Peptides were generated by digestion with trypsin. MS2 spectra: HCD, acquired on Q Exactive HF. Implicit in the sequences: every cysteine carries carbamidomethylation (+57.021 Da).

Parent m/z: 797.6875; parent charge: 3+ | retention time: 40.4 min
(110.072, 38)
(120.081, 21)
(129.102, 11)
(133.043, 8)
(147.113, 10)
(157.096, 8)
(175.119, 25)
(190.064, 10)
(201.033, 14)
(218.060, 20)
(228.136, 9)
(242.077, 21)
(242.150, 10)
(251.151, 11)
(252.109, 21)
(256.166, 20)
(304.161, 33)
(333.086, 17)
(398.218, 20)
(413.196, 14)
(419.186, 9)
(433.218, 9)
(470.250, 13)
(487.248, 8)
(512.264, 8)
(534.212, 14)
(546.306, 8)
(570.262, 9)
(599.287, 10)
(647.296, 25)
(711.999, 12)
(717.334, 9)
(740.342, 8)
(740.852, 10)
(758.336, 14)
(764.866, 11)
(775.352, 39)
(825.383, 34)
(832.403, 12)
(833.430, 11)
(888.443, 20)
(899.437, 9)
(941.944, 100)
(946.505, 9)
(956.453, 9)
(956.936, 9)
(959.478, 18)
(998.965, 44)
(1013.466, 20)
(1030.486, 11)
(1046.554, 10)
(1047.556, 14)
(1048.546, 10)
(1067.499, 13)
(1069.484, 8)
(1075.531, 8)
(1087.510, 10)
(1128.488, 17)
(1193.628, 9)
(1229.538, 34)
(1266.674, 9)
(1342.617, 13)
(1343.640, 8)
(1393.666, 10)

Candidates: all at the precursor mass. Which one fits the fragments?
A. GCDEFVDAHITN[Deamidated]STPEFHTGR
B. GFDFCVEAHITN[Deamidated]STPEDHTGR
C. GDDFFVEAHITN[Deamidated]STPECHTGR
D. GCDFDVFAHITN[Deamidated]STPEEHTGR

Choose D, GCDFDVFAHITN[Deamidated]STPEEHTGR. Ion matches (b and y): 5 for A, 2 for B, 2 for C and 14 for D.

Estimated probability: 0.99
Peak labels:
110.072	imm H
120.081	imm F
133.043	imm C(cam)
175.119	y1
190.064	a2
218.060	b2
333.086	b3
413.196	y7(2+)
470.250	y4
599.287	y5
740.342	y13(2+)
825.383	y7
956.453	y17(2+)
1013.466	y9
1087.510	y19(2+)
1128.488	y10
1229.538	y11
1342.617	y12